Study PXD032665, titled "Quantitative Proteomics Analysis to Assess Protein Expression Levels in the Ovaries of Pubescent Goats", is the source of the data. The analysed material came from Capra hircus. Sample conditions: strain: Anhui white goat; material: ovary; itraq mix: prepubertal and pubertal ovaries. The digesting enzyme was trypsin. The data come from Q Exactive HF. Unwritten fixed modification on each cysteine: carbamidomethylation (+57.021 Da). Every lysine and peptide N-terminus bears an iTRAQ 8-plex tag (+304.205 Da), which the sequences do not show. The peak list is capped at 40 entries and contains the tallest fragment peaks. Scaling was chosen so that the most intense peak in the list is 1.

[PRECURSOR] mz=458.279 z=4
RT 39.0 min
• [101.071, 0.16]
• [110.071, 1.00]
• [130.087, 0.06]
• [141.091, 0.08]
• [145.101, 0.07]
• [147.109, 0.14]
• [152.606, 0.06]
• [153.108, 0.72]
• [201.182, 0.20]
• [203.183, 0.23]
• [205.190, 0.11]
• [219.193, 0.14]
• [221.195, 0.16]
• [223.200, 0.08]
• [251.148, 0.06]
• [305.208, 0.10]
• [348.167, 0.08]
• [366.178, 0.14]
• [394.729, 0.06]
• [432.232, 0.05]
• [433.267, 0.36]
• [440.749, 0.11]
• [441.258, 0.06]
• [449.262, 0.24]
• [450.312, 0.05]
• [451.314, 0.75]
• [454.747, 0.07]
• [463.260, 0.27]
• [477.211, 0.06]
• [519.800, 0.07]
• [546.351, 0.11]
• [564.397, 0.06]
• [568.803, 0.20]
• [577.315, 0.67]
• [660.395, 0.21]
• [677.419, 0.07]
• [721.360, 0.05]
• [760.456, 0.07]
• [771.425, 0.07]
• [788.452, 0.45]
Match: QLNQHLDLLK
Match confidence: confident
Theoretical neutral mass: 1829.0984 Da
Intensity explained: 62%
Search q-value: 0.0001
Neutral mass: 1829.087 Da
Stretches of unproven order: none
Marked peaks: {"101.071": "immonium Q", "110.071": "immonium H", "251.148": "HL internal", "305.208": "tag ion", "366.178": "HLD internal", "433.267": "b1+", "451.314": "y1+", "454.747": "b5-NH3++", "463.260": "b5++", "519.800": "b6++", "546.351": "b2+", "564.397": "y2+", "568.803": "b7-NH3++", "577.315": "b7++", "660.395": "b3+", "760.456": "a4+", "771.425": "b4-NH3+", "788.452": "b4+"}